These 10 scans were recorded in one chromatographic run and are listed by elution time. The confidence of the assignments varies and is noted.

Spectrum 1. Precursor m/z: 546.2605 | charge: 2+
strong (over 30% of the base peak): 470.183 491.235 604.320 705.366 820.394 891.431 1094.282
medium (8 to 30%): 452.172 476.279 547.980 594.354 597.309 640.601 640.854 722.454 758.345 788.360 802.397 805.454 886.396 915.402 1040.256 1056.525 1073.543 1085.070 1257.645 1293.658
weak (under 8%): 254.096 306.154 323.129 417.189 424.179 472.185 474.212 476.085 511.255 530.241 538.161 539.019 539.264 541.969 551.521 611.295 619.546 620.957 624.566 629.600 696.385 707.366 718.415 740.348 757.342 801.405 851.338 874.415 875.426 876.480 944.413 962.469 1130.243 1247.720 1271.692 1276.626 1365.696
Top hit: EAADTIGQMR [99%]
Share of listed intensity explained: 46%
Cleavages seen: 7 of 9
Source protein: Conserved oligomeric Golgi complex subunit 1 (COG1, Q8WTW3)
Fragment annotation:
  306.154 y(2)
  417.189 y(3)-NH3
  470.183 b(5)-H2O
  474.212 y(4)-NH3
  491.235 y(4)
  604.320 y(5)
  705.366 y(6)
  820.394 y(7)
  891.431 y(8)
  962.469 y(9)

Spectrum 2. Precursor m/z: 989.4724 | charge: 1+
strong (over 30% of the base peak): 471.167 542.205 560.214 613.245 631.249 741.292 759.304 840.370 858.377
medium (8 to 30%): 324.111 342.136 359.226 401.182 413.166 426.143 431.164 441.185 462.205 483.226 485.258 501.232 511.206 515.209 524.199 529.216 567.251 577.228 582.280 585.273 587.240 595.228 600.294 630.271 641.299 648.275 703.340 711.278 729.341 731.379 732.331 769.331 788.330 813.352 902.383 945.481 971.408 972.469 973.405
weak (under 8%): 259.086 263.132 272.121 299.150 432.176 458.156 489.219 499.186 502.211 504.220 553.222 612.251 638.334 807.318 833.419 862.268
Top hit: EETEAAQVL [99%]
Share of listed intensity explained: 50%
Cleavages seen: 5 of 8
Source protein: Testis-specific Y-encoded-like protein 2 (TSPYL2, Q9H2G4)
Fragment annotation:
  259.086 b(2)
  272.121 int(EAA)
  359.226 y(3)
  471.167 b(4)-H2O
  542.205 b(5)-H2O
  560.214 b(5)
  613.245 b(6)-H2O
  631.249 b(6)
  731.379 y(7)
  741.292 b(7)-H2O
  759.304 b(7)
  840.370 b(8)-H2O
  858.377 b(8)

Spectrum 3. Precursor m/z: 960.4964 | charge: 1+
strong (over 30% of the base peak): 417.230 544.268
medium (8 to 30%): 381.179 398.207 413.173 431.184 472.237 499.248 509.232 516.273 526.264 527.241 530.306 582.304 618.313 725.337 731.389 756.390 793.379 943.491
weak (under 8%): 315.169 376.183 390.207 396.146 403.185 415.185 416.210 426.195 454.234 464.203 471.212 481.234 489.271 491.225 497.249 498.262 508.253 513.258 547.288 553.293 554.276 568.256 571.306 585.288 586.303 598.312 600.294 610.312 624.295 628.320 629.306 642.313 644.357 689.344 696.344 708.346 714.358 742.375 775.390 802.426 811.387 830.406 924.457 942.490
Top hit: TQSNLPTSL [99%]
Share of listed intensity explained: 55%
Cleavages seen: 5 of 8
Source protein: Protein flightless-1 homolog (FLII, Q13045)
Fragment annotation:
  315.169 int(SNL)
  403.185 a(4)
  413.173 b(4)-H2O
  417.230 y(4)
  431.184 b(4)
  516.273 a(5)
  526.264 b(5)-H2O
  527.241 b(5)-NH3
  530.306 y(5)
  544.268 b(5)
  624.295 b(6)-NH3
  644.357 y(6)
  714.358 y(7)-NH3
  725.337 b(7)-NH3
  731.389 y(7)
  742.375 b(7)
  811.387 b(8)-H2O
  942.490 parent-H2O

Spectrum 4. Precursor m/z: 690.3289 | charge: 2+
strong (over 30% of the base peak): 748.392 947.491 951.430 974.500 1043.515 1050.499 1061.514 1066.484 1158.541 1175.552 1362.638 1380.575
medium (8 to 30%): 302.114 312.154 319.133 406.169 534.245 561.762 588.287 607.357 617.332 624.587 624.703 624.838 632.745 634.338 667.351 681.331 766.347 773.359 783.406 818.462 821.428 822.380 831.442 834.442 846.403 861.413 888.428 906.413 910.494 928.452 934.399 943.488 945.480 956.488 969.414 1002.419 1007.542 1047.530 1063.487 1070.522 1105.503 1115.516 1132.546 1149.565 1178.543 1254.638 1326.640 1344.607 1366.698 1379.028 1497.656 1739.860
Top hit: ETVVERM[+15.9949]LSNW [99%]
Share of listed intensity explained: 41%
Cleavages seen: 8 of 10
Source protein: Plexin-B2 (PLXNB2, O15031)
Fragment annotation:
  302.114 y(2)-NH3
  312.154 b(3)-H2O
  319.133 y(2)
  406.169 y(3)
  588.287 b(10)^2+
  681.331 parent-H2O^2+
  822.380 y(6)
  861.413 b(7)
  910.494 b(8)-CH4SO
  934.399 y(7)-NH3
  951.430 y(7)
  956.488 b(8)-H2O
  974.500 b(8)
  1043.515 b(9)-H2O
  1050.499 y(8)
  1061.514 b(9)
  1132.546 y(9)-NH3
  1149.565 y(9)
  1158.541 b(10)-NH3
  1175.552 b(10)

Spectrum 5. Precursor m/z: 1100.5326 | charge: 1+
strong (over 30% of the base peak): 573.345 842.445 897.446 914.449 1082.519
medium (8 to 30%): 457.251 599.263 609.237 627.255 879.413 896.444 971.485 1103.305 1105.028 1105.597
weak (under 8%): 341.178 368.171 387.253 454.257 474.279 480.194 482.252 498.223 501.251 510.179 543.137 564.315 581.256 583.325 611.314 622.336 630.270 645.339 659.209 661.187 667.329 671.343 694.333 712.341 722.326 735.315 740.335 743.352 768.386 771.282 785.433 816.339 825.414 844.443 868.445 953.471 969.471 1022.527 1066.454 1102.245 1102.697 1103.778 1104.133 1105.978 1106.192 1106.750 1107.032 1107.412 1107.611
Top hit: EEGPDVLRW [99%]
Share of listed intensity explained: 55%
Cleavages seen: 7 of 8
Fragment annotation:
  474.279 y(3)
  510.179 b(5)-H2O
  573.345 y(4)
  599.263 a(6)
  609.237 b(6)-H2O
  627.255 b(6)
  671.343 y(5)-NH3
  712.341 a(7)
  722.326 b(7)-H2O
  740.335 b(7)
  768.386 y(6)-NH3
  785.433 y(6)
  825.414 y(7)-NH3
  842.445 y(7)
  868.445 a(8)
  879.413 b(8)-NH3
  896.444 b(8)
  953.471 y(8)-H2O
  971.485 y(8)
  1082.519 parent-H2O

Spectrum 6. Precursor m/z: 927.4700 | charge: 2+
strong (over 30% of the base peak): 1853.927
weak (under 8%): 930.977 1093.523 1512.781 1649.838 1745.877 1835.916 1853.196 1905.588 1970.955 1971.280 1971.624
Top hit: EVIERDVVSGSEVLHW [60%]
Fragment annotation:
  1512.781 b(14)
  1649.838 b(15)
  1853.927 parent

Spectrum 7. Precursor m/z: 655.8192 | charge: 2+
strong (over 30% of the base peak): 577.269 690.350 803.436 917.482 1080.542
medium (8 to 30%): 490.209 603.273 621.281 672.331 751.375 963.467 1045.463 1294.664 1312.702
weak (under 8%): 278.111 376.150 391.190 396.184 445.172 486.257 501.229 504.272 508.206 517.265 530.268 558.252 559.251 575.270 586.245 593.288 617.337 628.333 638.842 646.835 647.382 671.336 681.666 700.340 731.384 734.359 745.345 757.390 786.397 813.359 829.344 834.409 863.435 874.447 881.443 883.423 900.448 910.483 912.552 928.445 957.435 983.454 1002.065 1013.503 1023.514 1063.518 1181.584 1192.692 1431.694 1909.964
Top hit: ETYNLLSERW [99%]
Share of listed intensity explained: 60%
Cleavages seen: 6 of 9
Source protein: Ribonucleoside-diphosphate reductase large subunit (RRM1, P23921)
Fragment annotation:
  278.111 int(YN)
  376.150 b(3)-H2O
  391.190 int(YNL)
  486.257 int(LSER)
  504.272 int(YNLL)
  508.206 b(4)
  559.251 y(4)-H2O
  577.269 y(4)
  593.288 a(5)
  603.273 b(5)-H2O
  621.281 b(5)
  672.331 y(5)-H2O
  690.350 y(5)
  734.359 b(6)
  786.397 y(6)-NH3
  803.436 y(6)
  900.448 y(7)-NH3
  917.482 y(7)
  1063.518 y(8)-NH3
  1080.542 y(8)
  1181.584 y(9)

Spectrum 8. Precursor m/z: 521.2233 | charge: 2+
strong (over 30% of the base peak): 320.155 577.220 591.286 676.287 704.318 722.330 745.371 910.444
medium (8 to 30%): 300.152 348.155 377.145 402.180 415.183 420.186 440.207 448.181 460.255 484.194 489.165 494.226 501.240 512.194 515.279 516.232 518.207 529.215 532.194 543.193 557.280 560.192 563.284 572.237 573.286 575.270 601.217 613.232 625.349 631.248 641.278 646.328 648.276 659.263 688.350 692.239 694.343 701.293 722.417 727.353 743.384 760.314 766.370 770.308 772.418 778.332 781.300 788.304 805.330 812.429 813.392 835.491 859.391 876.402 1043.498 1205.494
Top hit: DIADNFEAF [99%]
Share of listed intensity explained: 16%
Cleavages seen: 5 of 8
Source protein: T-complex protein 1 subunit eta (CCT7, Q99832)
Fragment annotation:
  300.152 b(3)
  348.155 y(3)-H2O
  415.183 b(4)
  512.194 b(5)-NH3
  529.215 b(5)
  659.263 b(6)-NH3
  676.287 b(6)
  788.304 b(7)-NH3
  805.330 b(7)

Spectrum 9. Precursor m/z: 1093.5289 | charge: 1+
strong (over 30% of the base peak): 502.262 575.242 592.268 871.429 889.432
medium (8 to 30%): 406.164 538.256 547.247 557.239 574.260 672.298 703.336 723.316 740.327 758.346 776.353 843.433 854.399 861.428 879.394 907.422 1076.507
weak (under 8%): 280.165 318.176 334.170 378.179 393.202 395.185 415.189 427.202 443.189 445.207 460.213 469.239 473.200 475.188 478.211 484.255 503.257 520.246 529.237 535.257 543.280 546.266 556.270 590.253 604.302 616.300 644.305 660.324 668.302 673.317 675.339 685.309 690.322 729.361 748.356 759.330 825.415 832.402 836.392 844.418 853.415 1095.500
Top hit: SVFSGNPSIW [99%]
Share of listed intensity explained: 64%
Cleavages seen: 7 of 9
Source protein: Transmembrane protein 214 (TMEM214, Q6NUQ4)
Fragment annotation:
  318.176 y(2)
  334.170 b(3)
  406.164 int(FSGN)
  460.213 b(5)-H2O
  478.211 b(5)
  484.255 y(4)-H2O
  502.262 y(4)
  503.257 y(4) iso1
  574.260 b(6)-H2O
  575.242 b(6)-NH3
  592.268 b(6)
  616.300 y(5)
  672.298 b(7)-NH3
  673.317 y(6)
  748.356 a(8)
  758.346 b(8)-H2O
  759.330 b(8)-NH3
  776.353 b(8)
  861.428 a(9)
  871.429 b(9)-H2O
  889.432 b(9)
  907.422 y(8)
  1076.507 parent-NH3

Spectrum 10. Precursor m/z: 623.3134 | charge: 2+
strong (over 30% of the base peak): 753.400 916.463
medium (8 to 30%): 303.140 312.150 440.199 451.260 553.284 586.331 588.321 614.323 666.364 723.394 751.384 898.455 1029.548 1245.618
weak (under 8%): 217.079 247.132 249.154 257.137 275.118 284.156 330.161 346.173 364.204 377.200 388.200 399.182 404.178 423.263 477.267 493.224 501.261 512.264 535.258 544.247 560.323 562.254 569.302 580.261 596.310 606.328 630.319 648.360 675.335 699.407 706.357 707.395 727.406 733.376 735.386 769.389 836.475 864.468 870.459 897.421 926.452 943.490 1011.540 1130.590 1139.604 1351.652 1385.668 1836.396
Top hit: DTIYSILHHF [99%]
Share of listed intensity explained: 72%
Cleavages seen: 8 of 9
Source protein: Condensin complex subunit 1 (NCAPD2, Q15021)
Fragment annotation:
  217.079 b(2)
  247.132 int(HH-CO)
  275.118 int(HH)
  303.140 y(2)
  312.150 b(3)-H2O
  330.161 b(3)
  377.200 y(6)^2+
  388.200 int(LHH)
  440.199 y(3)
  451.260 int(SILH)
  477.267 int(IYSI)
  493.224 b(4)
  553.284 y(4)
  562.254 b(5)-H2O
  580.261 b(5)
  666.364 y(5)
  675.335 b(6)-H2O
  735.386 y(6)-H2O
  753.400 y(6)
  898.455 y(7)-H2O
  916.463 y(7)
  943.490 b(8)
  1011.540 y(8)-H2O
  1029.548 y(8)
  1130.590 y(9)
  1245.618 parent

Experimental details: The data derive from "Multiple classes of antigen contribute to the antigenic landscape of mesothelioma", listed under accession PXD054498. The sample originates from Homo sapiens. Experimental condition: material: pleural effusion cells; clinical group: epithelioid malignant pleural mesothelioma; extract: HLA class I peptides (W6/32 immunoprecipitation). Proteolytic digestion was not part of the sample preparation. Instrument for these spectra: Bruker Daltonics timsTOF series.